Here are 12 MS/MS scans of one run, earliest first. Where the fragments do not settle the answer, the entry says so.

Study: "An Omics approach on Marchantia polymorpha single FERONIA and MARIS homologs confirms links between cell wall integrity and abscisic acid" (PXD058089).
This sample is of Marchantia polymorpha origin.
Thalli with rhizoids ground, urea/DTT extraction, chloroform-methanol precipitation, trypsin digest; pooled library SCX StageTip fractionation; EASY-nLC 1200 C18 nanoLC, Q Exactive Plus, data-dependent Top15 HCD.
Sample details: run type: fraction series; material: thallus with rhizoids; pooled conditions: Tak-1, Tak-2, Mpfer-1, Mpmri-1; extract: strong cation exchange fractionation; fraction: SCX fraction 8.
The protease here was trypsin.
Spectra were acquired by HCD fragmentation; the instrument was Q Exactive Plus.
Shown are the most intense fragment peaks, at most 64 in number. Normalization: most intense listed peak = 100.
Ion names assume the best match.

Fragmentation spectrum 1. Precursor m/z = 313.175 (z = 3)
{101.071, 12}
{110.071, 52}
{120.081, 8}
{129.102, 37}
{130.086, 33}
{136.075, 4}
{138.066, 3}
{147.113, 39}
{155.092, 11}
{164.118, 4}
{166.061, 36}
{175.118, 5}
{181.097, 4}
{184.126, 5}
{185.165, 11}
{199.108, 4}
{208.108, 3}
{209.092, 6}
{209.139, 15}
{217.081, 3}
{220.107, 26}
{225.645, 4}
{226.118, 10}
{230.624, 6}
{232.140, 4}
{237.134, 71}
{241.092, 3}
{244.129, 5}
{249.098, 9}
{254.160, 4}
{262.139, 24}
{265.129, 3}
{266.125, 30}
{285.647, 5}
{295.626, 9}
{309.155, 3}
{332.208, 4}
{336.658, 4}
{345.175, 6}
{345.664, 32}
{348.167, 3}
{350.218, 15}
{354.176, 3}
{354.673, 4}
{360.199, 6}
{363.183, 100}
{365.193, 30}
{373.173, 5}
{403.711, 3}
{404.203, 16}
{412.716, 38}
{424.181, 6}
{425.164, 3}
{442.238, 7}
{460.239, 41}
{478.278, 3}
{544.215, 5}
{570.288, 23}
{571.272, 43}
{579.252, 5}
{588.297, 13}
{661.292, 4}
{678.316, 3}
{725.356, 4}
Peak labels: 147.11 y(1), 262.14 y(2), 363.18 y(3), 460.24 y(4), 230.62 y(4)(2+), 588.30 y(5), 725.36 y(6), 412.72 y(7)(2+), 350.22 b(3), 478.28 b(4), 129.10 y(1)-18, 130.09 y(1)-17, 244.13 y(2)-18, 345.18 y(3)-18, 570.29 y(5)-18, 571.27 y(5)-17, 285.65 y(5)-18(2+), 354.18 y(6)-18(2+), 354.67 y(6)-17(2+), 403.71 y(7)-18(2+), 404.20 y(7)-17(2+), 332.21 b(3)-18, 185.17 a(2), 181.10 internal-PT-18, 199.11 internal-PT, 209.14 internal-VH-28, 217.08 internal-TD, 226.12 internal-QP, 237.13 internal-VH, 266.13 internal-HQ, 365.19 internal-VHQ, 101.07 immonium Q, 110.07 immonium H
Interpretation: IVHQPTDK (confidence 0.99)
Protein's organism: Marchantia polymorpha

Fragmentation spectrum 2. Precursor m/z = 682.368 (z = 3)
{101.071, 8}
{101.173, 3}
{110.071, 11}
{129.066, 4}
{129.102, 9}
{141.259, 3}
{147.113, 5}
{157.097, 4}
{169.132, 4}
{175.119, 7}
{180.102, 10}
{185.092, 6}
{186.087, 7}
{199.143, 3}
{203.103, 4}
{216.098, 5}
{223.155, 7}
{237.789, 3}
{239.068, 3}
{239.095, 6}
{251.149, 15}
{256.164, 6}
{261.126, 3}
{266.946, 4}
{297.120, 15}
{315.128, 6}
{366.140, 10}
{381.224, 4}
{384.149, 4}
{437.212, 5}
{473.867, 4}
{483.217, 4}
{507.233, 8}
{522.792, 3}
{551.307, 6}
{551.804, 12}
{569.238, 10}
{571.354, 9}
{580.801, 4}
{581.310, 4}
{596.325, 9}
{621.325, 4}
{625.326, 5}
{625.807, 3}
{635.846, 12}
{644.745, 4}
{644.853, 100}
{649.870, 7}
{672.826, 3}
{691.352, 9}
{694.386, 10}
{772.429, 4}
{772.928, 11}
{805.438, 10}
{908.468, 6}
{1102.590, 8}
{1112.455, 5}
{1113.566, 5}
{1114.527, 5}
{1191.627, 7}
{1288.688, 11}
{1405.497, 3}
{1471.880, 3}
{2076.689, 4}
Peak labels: 147.11 y(1), 381.22 y(3), 1191.63 y(11), 596.33 y(11)(2+), 1288.69 y(12), 644.85 y(12)(2+), 694.39 y(13)(2+), 772.43 y(15)(2+), 315.13 b(3), 129.10 y(1)-18, 635.85 y(12)-18(2+), 297.12 b(3)-18, 384.15 b(4)-18, 483.22 b(5)-18, 157.10 internal-VG, 186.09 internal-GQ, 199.14 internal-VV, 216.10 internal-QS, 256.16 internal-VGV, 101.07 immonium Q, 110.07 immonium H, 772.93 y(15)(2+) M+1
Interpretation: EGQSVGVVPPGVDEKGKPHK selected as M+1 (confidence 0.90)
Protein's organism: Marchantia polymorpha

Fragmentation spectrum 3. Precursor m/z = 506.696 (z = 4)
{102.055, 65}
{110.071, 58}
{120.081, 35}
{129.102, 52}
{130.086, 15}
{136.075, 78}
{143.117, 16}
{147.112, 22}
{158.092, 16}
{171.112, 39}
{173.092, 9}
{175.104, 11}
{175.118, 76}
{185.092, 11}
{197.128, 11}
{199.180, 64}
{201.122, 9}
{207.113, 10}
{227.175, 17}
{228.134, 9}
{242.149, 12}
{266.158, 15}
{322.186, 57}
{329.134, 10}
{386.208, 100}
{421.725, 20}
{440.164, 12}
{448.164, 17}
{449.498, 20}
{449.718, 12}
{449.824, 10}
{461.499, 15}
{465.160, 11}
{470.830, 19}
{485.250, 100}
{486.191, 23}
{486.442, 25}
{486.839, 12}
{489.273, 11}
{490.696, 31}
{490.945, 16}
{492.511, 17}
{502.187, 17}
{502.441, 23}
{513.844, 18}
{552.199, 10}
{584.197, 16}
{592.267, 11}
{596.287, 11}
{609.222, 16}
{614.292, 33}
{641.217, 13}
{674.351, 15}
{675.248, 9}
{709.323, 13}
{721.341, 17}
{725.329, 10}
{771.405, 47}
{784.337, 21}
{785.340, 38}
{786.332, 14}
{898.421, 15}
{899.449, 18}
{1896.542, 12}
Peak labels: 175.12 y(1), 322.19 y(2), 485.25 y(3), 614.29 y(4), 266.16 b(2), 329.13 b(5)(2+), 584.20 b(9)(2+), 641.22 b(10)(2+), 470.83 b(11)(3+), 513.84 b(12)(3+), 158.09 y(1)-17, 596.29 y(4)-18, 725.33 y(5)-18, 675.25 y(10)-18(2+), 490.70 prec-64(4+), 502.19 prec-18(4+), 502.44 prec-17(4+), 102.06 immonium E, 110.07 immonium H, 120.08 immonium F, 136.08 immonium Y, 490.95 prec-64(4+) M+1
Interpretation: HKM[+15.9949]EDEEVDNEEYFR, carrying a calcium ion in place of two protons (+37.947 Da) at an undetermined site (confidence 0.90)
Protein's organism: Marchantia polymorpha

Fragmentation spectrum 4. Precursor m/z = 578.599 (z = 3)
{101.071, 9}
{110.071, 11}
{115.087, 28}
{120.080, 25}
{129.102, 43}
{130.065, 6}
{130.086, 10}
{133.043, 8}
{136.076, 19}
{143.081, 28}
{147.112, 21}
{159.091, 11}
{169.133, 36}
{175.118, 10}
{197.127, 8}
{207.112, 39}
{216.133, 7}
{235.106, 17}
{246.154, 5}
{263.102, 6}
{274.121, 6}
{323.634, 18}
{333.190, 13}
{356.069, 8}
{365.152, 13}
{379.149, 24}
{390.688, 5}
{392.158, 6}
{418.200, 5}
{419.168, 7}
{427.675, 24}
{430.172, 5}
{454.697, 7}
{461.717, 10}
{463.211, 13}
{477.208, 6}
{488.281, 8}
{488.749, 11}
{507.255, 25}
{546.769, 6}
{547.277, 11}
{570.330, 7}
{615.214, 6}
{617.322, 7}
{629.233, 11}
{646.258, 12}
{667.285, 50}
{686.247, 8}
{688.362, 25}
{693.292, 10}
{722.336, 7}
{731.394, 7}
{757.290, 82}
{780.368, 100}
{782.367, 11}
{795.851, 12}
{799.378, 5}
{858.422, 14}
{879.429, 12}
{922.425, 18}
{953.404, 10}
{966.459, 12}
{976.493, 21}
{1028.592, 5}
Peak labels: 147.11 y(1), 333.19 y(2), 507.26 y(4), 667.29 y(5), 780.37 y(6), 390.69 y(6)(2+), 879.43 y(7), 976.49 y(8), 488.75 y(8)(2+), 722.34 y(12)(2+), 795.85 y(13)(2+), 143.08 b(2), 629.23 b(6), 757.29 b(7), 379.15 b(7)(2+), 427.68 b(8)(2+), 953.40 b(9), 477.21 b(9)(2+), 129.10 y(1)-18, 130.09 y(1)-17, 693.29 b(7)-64, 115.09 a(2), 169.13 internal-PV-28, 197.13 internal-PV, 274.12 internal-LC[+57.0215], 101.07 immonium Q, 110.07 immonium H, 133.04 immonium C(cam), 159.09 immonium W
Interpretation: AAM[+15.9949]SHDQPVLC[+57.0215]SSWK selected as M+1 (confidence 0.95) / AAMSH[+15.9949]DQPVLC[+57.0215]SSWK selected as M+1 (confidence 0.05)
The peaks do not settle the modification site.
Protein's organism: Marchantia polymorpha

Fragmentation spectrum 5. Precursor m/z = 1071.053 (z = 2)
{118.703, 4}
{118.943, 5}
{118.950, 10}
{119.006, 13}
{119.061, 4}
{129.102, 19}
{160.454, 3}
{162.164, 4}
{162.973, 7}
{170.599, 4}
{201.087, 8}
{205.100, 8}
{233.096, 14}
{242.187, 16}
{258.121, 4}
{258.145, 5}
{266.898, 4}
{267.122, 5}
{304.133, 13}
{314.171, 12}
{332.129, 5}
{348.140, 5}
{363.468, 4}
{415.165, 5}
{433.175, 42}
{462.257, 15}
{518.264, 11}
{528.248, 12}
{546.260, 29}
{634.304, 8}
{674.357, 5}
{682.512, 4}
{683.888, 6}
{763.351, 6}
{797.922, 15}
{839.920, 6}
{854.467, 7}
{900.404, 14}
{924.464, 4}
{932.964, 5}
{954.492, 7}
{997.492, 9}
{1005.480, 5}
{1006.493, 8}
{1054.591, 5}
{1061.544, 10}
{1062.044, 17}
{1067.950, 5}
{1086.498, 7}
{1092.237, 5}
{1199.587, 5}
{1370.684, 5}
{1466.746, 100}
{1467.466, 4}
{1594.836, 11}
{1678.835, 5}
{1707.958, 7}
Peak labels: 462.26 y(4), 634.30 y(6), 763.35 y(7), 900.40 y(8), 1086.50 y(10), 1199.59 y(11), 1466.75 y(14), 1594.84 y(15), 797.92 y(15)(2+), 1707.96 y(16), 854.47 y(16)(2+), 954.49 y(18)(2+), 233.10 b(2), 304.13 b(3), 433.18 b(4), 546.26 b(5), 674.36 b(6), 1054.59 b(10), 1678.84 b(16), 839.92 b(16)(2+), 932.96 b(18)(2+), 997.49 b(19)(2+), 129.10 y(1)-18, 258.15 y(2)-18, 415.17 b(4)-18, 528.25 b(5)-18, 924.46 b(18)-17(2+), 205.10 a(2), 518.26 a(5), 1061.54 prec-18(2+), 1062.04 prec-17(2+), 201.09 internal-AE, 242.19 internal-LK, 314.17 internal-AEL, 332.13 internal-MAE
Interpretation: TMAELKPGLLSVHEGDSVEK selected as M+1 (confidence 0.99)
Protein's organism: Marchantia polymorpha

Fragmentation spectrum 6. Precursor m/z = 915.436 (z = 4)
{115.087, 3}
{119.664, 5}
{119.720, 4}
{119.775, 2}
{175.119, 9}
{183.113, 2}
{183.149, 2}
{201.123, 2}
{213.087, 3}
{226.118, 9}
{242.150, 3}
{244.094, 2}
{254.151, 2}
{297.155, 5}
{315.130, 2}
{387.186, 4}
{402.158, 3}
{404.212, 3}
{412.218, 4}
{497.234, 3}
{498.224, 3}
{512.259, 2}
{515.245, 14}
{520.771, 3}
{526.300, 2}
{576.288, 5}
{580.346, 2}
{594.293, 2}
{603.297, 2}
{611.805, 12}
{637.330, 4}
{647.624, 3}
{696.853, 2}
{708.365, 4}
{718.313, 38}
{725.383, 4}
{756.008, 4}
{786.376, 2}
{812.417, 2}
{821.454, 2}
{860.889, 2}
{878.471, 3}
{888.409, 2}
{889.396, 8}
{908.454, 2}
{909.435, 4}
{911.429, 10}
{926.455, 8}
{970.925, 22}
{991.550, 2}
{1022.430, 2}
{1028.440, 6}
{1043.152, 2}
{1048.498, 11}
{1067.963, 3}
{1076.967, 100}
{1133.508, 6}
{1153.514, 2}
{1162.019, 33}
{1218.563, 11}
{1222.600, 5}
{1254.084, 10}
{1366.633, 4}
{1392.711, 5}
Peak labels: 175.12 y(1), 860.89 y(16)(2+), 889.40 y(17)(2+), 970.93 y(18)(2+), 647.62 y(18)(3+), 1028.44 y(19)(2+), 1076.97 y(20)(2+), 718.31 y(20)(3+), 1133.51 y(21)(2+), 756.01 y(21)(3+), 1162.02 y(22)(2+), 1218.56 y(23)(2+), 1254.08 y(24)(2+), 1366.63 y(26)(2+), 911.43 y(26)(3+), 1048.50 y(30)(3+), 201.12 b(2), 387.19 b(4), 515.25 b(5), 725.38 b(7), 812.42 b(8), 926.46 b(9), 1222.60 b(12), 1392.71 b(14), 1067.96 y(20)-18(2+), 1153.51 y(22)-17(2+), 183.11 b(2)-18, 254.15 b(3)-18, 497.23 b(5)-18, 498.22 b(5)-17, 594.29 b(6)-18, 908.45 b(9)-18, 909.44 b(9)-17, 213.09 internal-PD, 226.12 internal-QP, 242.15 internal-ALG, 244.09 internal-DQ, 297.16 internal-PQA, 315.13 internal-ADQ, 402.16 internal-SADQ, 412.22 internal-PLSN, 580.35 internal-PQALGL, 637.33 internal-PLSNPQ
Interpretation: LSADQPLSNPQALGLPDYGGNAGRPTESHYSSSDR selected as M+1 (confidence 0.90)

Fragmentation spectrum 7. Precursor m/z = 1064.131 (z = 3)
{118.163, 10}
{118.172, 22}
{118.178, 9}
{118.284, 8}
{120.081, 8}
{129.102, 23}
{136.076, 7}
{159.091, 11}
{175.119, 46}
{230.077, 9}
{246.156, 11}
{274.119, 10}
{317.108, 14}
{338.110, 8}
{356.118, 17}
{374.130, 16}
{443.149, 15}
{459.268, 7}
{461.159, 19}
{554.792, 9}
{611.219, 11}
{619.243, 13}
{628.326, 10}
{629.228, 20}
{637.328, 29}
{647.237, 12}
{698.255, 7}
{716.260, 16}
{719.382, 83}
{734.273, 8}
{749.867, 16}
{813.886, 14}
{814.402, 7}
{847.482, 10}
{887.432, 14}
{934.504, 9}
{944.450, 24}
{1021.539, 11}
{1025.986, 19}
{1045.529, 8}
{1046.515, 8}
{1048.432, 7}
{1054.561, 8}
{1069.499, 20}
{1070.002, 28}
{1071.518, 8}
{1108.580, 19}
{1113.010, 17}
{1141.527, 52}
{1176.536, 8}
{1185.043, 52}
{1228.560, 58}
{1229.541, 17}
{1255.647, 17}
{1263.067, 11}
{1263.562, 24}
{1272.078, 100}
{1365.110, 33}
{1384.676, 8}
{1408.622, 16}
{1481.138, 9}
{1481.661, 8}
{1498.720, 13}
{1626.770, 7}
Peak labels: 175.12 y(1), 246.16 y(2), 459.27 y(4), 719.38 y(6), 847.48 y(7), 934.50 y(8), 1021.54 y(9), 1108.58 y(10), 554.79 y(10)(2+), 1255.65 y(11), 628.33 y(11)(2+), 1384.68 y(12), 1498.72 y(13), 749.87 y(13)(2+), 1626.77 y(14), 813.89 y(14)(2+), 887.43 y(15)(2+), 944.45 y(16)(2+), 1025.99 y(17)(2+), 1069.50 y(18)(2+), 1113.01 y(19)(2+), 1141.53 y(20)(2+), 1185.04 y(21)(2+), 1228.56 y(22)(2+), 1272.08 y(23)(2+), 1365.11 y(24)(2+), 1408.62 y(25)(2+), 374.13 b(5), 461.16 b(6), 647.24 b(7), 734.27 b(8), 1176.54 y(21)-17(2+), 1263.07 y(23)-18(2+), 1263.56 y(23)-17(2+), 356.12 b(5)-18, 443.15 b(6)-18, 629.23 b(7)-18, 716.26 b(8)-18, 619.24 a(7), 230.08 internal-GGD, 274.12 internal-SW, 317.11 internal-SGGD, 120.08 immonium F, 136.08 immonium Y, 159.09 immonium W, 1070.00 y(18)(2+) M+1
Interpretation: GSGGDSWSSSGSSYNFQNEFSSSKPYNVAR selected as M+1 (confidence 0.99)

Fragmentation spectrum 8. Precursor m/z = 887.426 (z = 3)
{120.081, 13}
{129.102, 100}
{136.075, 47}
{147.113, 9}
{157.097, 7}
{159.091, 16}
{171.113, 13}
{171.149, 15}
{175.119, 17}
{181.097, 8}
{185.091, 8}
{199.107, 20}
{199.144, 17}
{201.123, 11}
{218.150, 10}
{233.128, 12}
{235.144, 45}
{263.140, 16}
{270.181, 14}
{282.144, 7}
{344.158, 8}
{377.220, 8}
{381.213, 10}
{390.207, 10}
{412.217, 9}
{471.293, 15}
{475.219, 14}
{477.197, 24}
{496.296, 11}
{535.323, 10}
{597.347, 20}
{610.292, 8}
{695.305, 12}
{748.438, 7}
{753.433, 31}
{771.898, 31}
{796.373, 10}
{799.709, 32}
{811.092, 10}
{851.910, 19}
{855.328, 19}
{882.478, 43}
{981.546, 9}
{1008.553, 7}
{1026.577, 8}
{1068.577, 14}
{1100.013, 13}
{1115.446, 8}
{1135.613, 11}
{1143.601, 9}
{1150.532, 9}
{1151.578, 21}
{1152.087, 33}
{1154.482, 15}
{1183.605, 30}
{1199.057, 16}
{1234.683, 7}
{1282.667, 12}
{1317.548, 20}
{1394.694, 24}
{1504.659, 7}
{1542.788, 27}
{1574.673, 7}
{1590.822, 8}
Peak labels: 175.12 y(1), 496.30 y(4), 597.35 y(5), 753.43 y(7), 377.22 y(7)(2+), 882.48 y(8), 981.55 y(9), 1068.58 y(10), 1183.61 y(11), 1282.67 y(12), 1542.79 y(14), 771.90 y(14)(2+), 851.91 y(15)(2+), 1100.01 y(19)(2+), 1150.53 y(20)(2+), 1199.06 y(21)(2+), 799.71 y(21)(3+), 263.14 b(2), 235.14 a(2), 475.22 internal-PYVD, 477.20 internal-PTYD, 695.31 internal-PTYDFA, 120.08 immonium F, 136.08 immonium Y
Interpretation: VYPTYDFAC[+57.0215]PYVDSVEGVTHALR selected as M+1 (confidence 0.99)
Protein's organism: Marchantia polymorpha

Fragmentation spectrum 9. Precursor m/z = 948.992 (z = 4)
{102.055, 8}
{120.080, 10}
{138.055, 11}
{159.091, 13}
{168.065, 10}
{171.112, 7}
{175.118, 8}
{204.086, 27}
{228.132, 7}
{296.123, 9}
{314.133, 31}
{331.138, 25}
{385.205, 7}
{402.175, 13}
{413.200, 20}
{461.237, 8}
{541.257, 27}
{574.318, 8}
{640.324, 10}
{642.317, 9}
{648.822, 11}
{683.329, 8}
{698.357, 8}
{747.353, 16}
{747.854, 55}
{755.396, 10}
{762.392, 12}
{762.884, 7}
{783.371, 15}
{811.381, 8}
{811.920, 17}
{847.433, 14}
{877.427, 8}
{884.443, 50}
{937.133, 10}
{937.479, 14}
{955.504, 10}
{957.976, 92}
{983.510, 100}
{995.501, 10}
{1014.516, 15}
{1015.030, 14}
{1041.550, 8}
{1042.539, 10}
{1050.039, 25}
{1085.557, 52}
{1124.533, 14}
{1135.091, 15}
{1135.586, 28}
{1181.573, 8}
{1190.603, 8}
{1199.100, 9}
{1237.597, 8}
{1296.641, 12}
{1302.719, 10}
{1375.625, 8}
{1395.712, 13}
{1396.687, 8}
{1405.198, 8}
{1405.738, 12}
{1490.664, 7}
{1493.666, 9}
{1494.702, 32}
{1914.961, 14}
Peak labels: 683.33 y(7), 811.38 y(8), 995.50 y(10), 1181.57 y(12), 1375.63 y(14), 1490.66 y(15), 1914.96 y(19), 957.98 y(19)(2+), 1014.52 y(20)(2+), 1050.04 y(21)(2+), 1085.56 y(22)(2+), 1135.09 y(23)(2+), 1199.10 y(24)(2+), 1405.20 y(28)(2+), 937.13 y(28)(3+), 642.32 b(6), 755.40 b(7), 884.44 b(8), 983.51 b(9), 1296.64 b(12), 648.82 b(12)(2+), 1395.71 b(13), 698.36 b(13)(2+), 762.39 b(14)(2+), 811.92 b(15)(2+), 847.43 b(16)(2+), 1190.60 y(24)-17(2+), 1396.69 y(28)-17(2+), 640.32 b(12)-17(2+), 171.11 internal-GL, 228.13 internal-VQ, 296.12 internal-PTD-18, 314.13 internal-PTD, 413.20 internal-VPTD, 541.26 internal-PTDVQ, 102.06 immonium E, 120.08 immonium F, 1135.59 y(23)(2+) M+1
Interpretation: RIADEGLEVPTDVQVAAIPTILDGHDAAIQSFTGSGK selected as M+1 (confidence 0.90)
Protein's organism: Marchantia polymorpha

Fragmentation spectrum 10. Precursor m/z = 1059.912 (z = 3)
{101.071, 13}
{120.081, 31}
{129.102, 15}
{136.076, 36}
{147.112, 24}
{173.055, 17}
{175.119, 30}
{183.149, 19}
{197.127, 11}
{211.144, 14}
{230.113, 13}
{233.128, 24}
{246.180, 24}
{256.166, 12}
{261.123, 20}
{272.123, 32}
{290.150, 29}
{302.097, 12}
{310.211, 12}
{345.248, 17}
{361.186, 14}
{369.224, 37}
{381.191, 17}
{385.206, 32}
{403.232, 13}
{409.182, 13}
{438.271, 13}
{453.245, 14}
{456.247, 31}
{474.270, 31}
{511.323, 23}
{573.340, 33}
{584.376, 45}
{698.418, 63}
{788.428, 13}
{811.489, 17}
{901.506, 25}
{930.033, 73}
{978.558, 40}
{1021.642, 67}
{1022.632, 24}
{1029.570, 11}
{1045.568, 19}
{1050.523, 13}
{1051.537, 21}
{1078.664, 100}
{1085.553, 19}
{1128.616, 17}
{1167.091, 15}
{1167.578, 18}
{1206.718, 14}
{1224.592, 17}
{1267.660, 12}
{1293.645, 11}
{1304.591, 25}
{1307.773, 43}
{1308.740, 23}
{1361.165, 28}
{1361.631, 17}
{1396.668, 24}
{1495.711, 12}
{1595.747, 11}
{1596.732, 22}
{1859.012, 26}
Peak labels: 147.11 y(1), 246.18 y(2), 345.25 y(3), 584.38 y(6), 698.42 y(7), 1021.64 y(10), 511.32 y(10)(2+), 1078.66 y(11), 1206.72 y(12), 1307.77 y(13), 290.15 b(3), 403.23 b(4), 474.27 b(5), 573.34 b(6), 788.43 b(8), 901.51 b(9), 1029.57 b(10), 129.10 y(1)-18, 256.17 internal-ALA, 272.12 internal-VGN[+0.9840], 302.10 internal-DEG, 438.27 internal-PLIN, 101.07 immonium Q, 120.08 immonium F
Interpretation: AFALAVSQLQVGN[+0.9840]GLDEGVTQGPLINPAAVVK (confidence 0.80) / AFALAVSQLQVGNGLDEGVTQGPLINPAAVVK selected as M+1 (confidence 0.10)
Deamidation and a 13C precursor both add about 1 Da.

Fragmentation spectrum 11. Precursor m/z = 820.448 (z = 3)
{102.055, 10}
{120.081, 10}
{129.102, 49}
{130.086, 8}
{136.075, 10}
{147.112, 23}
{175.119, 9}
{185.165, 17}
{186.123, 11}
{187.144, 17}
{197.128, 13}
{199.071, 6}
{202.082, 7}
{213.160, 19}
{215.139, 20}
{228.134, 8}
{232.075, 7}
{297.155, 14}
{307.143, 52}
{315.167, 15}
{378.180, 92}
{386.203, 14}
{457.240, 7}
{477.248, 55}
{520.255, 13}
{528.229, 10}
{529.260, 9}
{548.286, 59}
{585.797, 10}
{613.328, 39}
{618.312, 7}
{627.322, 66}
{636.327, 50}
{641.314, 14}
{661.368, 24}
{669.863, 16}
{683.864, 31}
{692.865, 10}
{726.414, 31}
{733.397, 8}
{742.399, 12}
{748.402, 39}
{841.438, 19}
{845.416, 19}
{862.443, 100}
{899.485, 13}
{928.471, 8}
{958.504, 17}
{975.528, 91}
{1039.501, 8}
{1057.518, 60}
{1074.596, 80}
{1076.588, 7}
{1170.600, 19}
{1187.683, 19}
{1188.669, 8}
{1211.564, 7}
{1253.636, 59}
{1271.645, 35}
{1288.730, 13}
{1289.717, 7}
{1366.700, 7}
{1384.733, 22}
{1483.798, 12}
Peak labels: 147.11 y(1), 307.14 y(2), 378.18 y(3), 477.25 y(4), 548.29 y(5), 661.37 y(6), 748.40 y(7), 862.44 y(8), 975.53 y(9), 1074.60 y(10), 1187.68 y(11), 1288.73 y(12), 386.20 b(3), 457.24 b(4), 613.33 b(6), 726.41 b(7), 841.44 b(8), 928.47 b(9), 1057.52 b(10), 529.26 b(10)(2+), 1170.60 b(11), 585.80 b(11)(2+), 1271.65 b(12), 636.33 b(12)(2+), 1384.73 b(13), 692.87 b(13)(2+), 1483.80 b(14), 742.40 b(14)(2+), 899.49 b(17)(2+), 1076.59 b(21)(2+), 129.10 y(1)-18, 130.09 y(1)-17, 845.42 y(8)-17, 958.50 y(9)-17, 1039.50 b(10)-18, 520.26 b(10)-18(2+), 1253.64 b(12)-18, 627.32 b(12)-18(2+), 683.86 b(13)-18(2+), 733.40 b(14)-18(2+), 185.17 internal-VI-28, 187.14 internal-LT-28, 197.13 internal-LT-18, 202.08 internal-NS, 213.16 internal-VI, 215.14 internal-LT, 228.13 internal-LN, 232.08 internal-AC[+57.0215], 297.16 internal-LNS-18, 315.17 internal-LNS, 102.06 immonium E
Interpretation: KEQAGVIDSELTIVLNSIAVAC[+57.0215]K selected as M+1 (confidence 0.99)
Protein's organism: Marchantia polymorpha

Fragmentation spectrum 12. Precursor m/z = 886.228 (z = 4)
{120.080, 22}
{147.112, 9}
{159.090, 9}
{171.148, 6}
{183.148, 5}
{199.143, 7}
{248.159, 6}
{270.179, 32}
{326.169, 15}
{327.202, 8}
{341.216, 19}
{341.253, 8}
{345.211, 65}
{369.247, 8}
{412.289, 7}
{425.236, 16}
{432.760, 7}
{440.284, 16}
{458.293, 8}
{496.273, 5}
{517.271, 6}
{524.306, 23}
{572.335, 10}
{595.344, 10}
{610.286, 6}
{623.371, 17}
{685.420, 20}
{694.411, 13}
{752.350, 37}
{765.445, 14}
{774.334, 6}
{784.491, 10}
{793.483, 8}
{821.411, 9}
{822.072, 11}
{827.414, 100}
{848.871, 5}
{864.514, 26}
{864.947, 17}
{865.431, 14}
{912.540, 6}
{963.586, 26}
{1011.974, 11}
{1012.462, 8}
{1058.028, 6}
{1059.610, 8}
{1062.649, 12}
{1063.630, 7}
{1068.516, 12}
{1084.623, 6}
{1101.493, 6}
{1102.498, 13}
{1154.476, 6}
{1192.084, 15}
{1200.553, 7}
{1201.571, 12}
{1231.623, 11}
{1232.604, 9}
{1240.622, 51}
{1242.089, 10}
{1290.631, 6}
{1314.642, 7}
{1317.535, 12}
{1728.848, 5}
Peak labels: 147.11 y(1), 248.16 y(2), 345.21 y(3), 458.29 y(4), 572.34 y(5), 685.42 y(6), 784.49 y(7), 912.54 y(8), 1059.61 y(9), 1058.03 y(19)(2+), 1192.08 y(22)(2+), 1240.62 y(23)(2+), 270.18 b(3), 369.25 b(4), 440.28 b(5), 765.45 b(8), 864.51 b(9), 963.59 b(10), 1062.65 b(11), 327.20 y(3)-18, 341.25 a(4), 412.29 a(5), 171.15 internal-VV-28, 199.14 internal-VV, 326.17 internal-PID, 341.22 internal-QVL, 425.24 internal-PIDV, 524.31 internal-PIDVV, 623.37 internal-PIDVVV, 120.08 immonium F
Interpretation: VGLVAPIDVVVPPGNTGLDPSQTSFFQVLNIPTK plus a sodium ion in place of a proton (+21.982 Da), site not determined (confidence 0.90)